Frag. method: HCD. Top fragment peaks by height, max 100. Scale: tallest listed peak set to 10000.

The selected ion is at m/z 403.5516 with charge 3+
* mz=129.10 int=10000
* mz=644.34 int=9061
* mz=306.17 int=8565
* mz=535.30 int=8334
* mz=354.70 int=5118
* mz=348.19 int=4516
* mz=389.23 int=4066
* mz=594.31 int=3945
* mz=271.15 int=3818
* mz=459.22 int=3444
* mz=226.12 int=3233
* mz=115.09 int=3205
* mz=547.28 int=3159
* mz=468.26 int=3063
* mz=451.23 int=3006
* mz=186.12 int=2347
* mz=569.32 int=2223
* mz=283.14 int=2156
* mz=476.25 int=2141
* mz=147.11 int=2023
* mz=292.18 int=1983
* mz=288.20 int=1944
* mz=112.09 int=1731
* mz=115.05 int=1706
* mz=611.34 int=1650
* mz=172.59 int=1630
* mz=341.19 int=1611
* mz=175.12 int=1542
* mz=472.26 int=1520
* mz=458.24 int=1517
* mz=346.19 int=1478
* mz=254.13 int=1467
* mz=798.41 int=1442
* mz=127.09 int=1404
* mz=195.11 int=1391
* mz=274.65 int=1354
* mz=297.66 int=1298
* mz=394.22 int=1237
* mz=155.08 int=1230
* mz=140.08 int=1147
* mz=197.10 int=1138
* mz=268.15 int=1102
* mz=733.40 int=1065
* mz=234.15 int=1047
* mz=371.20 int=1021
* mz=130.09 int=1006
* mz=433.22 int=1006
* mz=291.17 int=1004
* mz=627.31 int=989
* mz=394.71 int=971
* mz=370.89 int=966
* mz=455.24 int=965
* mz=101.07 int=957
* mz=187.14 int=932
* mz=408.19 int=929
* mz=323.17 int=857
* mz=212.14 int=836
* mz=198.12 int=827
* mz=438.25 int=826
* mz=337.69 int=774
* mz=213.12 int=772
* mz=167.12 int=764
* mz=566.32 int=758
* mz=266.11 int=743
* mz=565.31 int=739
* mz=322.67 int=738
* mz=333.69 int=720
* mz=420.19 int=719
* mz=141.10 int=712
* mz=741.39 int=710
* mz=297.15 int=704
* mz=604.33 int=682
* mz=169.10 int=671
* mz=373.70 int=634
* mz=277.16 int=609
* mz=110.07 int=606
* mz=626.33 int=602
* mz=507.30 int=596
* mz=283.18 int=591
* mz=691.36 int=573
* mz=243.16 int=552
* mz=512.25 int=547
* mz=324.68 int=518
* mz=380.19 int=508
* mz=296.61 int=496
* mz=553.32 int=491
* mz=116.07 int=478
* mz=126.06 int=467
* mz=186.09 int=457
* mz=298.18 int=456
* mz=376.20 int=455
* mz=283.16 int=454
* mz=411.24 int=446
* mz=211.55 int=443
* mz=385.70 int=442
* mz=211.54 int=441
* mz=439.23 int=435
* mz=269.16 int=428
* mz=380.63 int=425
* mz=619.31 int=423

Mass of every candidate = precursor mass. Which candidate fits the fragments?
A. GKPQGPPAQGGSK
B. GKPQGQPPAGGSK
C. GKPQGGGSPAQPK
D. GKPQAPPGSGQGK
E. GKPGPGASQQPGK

Answer: A
Matches (b and y ions) = 18 for A, 11 for B, 8 for C, 9 for D and 7 for E.

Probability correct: 99%
Marked peaks:
147.11	y1
234.15	y2
291.17	y3
348.19	y4
476.25	y5
547.28	y6
644.34	y7
322.67	y7(2+)
741.39	y8
371.20	y8(2+)
798.41	y9
186.12	b2
283.18	b3
411.24	b4
468.26	b5
565.31	b6
283.16	b6(2+)
733.40	b8
129.10	y1-H2O
130.09	y1-NH3
458.24	y5-H2O
459.22	y5-NH3
626.33	y7-H2O
627.31	y7-NH3
169.10	b2-NH3
451.23	b5-NH3
226.12	b5-NH3(2+)
274.65	b6-NH3(2+)
323.17	b7-NH3(2+)
283.14	int. PQG
380.19	int. PQGP
101.07	Imm-Q